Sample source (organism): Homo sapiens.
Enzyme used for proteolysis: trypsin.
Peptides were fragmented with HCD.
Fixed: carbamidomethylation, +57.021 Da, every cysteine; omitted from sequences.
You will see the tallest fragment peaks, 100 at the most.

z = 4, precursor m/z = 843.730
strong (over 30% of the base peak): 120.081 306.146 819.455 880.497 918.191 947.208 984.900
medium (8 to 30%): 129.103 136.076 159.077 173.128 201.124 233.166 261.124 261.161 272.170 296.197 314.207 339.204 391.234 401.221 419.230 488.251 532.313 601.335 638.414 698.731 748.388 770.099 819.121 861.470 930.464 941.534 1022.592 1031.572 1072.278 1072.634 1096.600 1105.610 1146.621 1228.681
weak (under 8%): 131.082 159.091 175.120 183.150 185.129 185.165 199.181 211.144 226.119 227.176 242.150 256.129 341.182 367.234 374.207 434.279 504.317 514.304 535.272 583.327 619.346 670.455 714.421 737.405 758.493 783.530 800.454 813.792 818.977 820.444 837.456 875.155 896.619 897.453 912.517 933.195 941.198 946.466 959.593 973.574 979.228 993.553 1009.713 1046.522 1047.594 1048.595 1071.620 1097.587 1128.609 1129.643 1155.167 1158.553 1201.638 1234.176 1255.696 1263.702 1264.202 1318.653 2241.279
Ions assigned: 120.081 is Imm-F; 131.082 is a2; 159.077 is b2; 173.128 is internal LS-CO; 175.120 is y1; 183.150 is internal PI-CO; 185.129 is internal LA; 199.181 is internal LL-CO; 201.124 is internal LS; 211.144 is internal PI; 227.176 is internal LL; 233.166 is internal FL-CO; 261.161 is internal FL; 272.170 is y2; 296.197 is internal LLS-H2O; 306.146 is b3; 314.207 is internal LLS; 391.234 is a4; 401.221 is b4-H2O; 419.230 is b4; 434.279 is y7++; 504.317 is a5; 514.304 is b5-H2O; 532.313 is b5; 601.335 is b6-H2O; 619.346 is b6; 638.414 is y5; 698.731 is y19+++; 714.421 is b7-H2O; 770.099 is y21+++; 818.977 is y15++; 819.121 is y22+++; 819.455 is y22+++ iso1; 880.497 is y24+++; 918.191 is y25+++; 947.208 is y26+++; 973.574 is y18-NH3++; 984.900 is y27+++; 1022.592 is y28+++; 1047.594 is y19++; 1071.620 is y29+++; 1096.600 is y20-NH3++; 1263.702 is y23++; 1264.202 is y23++ iso1
Candidates:
  SAFLLSILAFVDMVARPSMGLVANTKPIRPR as its M+1 isotope [moderate]
  SAFLLSILAFVDMVARPSMGLVAN(deam)TKPIRPR [very low]
Observed mass: 3370.891 Da (M+1 peak)